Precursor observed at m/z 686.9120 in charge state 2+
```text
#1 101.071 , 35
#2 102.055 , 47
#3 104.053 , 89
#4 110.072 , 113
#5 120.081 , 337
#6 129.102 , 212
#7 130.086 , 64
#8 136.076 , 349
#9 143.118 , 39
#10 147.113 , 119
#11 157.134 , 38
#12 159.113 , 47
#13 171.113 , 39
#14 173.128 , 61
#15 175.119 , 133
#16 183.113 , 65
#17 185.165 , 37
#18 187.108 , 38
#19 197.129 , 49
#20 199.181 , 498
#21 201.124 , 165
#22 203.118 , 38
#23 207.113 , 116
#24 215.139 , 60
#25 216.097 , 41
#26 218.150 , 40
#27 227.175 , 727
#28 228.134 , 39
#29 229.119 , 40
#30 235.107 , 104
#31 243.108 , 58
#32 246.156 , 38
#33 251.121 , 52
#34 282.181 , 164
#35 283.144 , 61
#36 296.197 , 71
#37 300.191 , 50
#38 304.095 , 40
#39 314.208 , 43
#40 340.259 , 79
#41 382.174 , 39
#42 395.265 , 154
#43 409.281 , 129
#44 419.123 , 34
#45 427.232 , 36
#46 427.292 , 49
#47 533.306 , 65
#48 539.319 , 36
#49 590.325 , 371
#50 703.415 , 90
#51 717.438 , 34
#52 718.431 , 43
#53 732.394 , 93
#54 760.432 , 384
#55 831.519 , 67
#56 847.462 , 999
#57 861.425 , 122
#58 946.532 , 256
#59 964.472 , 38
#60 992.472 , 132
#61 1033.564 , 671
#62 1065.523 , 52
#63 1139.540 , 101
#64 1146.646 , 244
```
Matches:
1. LLISVSGIGSSIAR (prob. 95%)
2. LLLSVSGIGSSIAR (prob. 5%)
Leucine and isoleucine cannot be told apart here.
PTMs: none; Theoretical neutral mass: 1371.8086 Da; Order not fixed by the main ion series: S10-I12
Peak identities under the best match: 143.118 (int GI-28); 159.113 (int SV-28); 171.113 (int GI); 173.128 (int IS-28); 175.119 (y1); 183.113 (int IS-18); 187.108 (int SV); 199.181 (a2); 201.124 (int IS); 227.175 (b2); 228.134 (int GIG); 246.156 (y2); 282.181 (int ISV-18); 296.197 (int LIS-18); 300.191 (int ISV); 314.208 (int LIS); 340.259 (b3); 409.281 (b4-18); 427.292 (b4); 533.306 (y5); 590.325 (y6); 703.415 (y7); 760.432 (y8); 847.462 (y9); 946.532 (y10); 1033.564 (y11); 1146.646 (y12)

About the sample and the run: Sample source (organism): Maribacter sp. MAR_2009_72. The sample: strain: MAR_2009_72 (DSM 29384); material: cells; medium: HaHa_100V with 0.3 g/L casamino acids; treatment: galactose; dose: 2 g/L; time: harvest at OD600 0.25. The protein sample was treated with trypsin for digestion. Acquisition details: instrument Q Exactive HF, fragmentation HCD.